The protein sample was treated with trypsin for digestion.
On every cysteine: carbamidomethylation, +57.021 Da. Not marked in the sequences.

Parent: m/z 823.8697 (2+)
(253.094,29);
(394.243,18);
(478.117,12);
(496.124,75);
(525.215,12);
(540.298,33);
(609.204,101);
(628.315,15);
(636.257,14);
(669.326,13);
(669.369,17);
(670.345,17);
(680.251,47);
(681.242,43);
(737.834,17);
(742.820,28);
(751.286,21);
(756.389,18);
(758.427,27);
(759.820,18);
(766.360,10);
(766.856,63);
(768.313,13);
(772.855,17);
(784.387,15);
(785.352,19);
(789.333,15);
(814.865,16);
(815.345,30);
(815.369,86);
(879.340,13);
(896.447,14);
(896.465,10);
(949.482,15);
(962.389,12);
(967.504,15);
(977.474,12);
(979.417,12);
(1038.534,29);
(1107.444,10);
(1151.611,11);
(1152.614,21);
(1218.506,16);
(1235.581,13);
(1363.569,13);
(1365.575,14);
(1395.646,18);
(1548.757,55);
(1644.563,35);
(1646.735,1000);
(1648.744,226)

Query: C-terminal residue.
That is lysine (K).

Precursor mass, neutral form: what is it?
By the relation M = (m/z − 1.00728) × 2, M is 1645.725 Da.

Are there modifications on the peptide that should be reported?
The answer is yes: phosphorylation on Y3.

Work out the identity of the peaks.
m/z 540.298: y4+
m/z 669.326: y5+ +E
m/z 896.465: y7+ +QV
m/z 967.504: y8+ +A
m/z 1038.534: y9+ +A
m/z 1151.611: y10+ +I
m/z 766.360: y12++ +HY(+79.97)
m/z 253.094: b2+ +DH
m/z 496.124: b3+ +Y(+79.97)
m/z 609.204: b4+ +I
m/z 680.251: b5+ +A
m/z 751.286: b6+ +A
m/z 879.340: b7+ +Q
m/z 1107.444: b9+ +VE
m/z 1363.569: b11+ +QQ
m/z 949.482: y8-H2O+
m/z 478.117: b3-H2O+
m/z 1218.506: b10-NH3+
m/z 814.865: precursor-H2O++
m/z 815.345: precursor-NH3++
m/z 1646.735: precursor+

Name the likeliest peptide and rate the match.
  DHY(+79.97)IAAQVEQQHK (99%)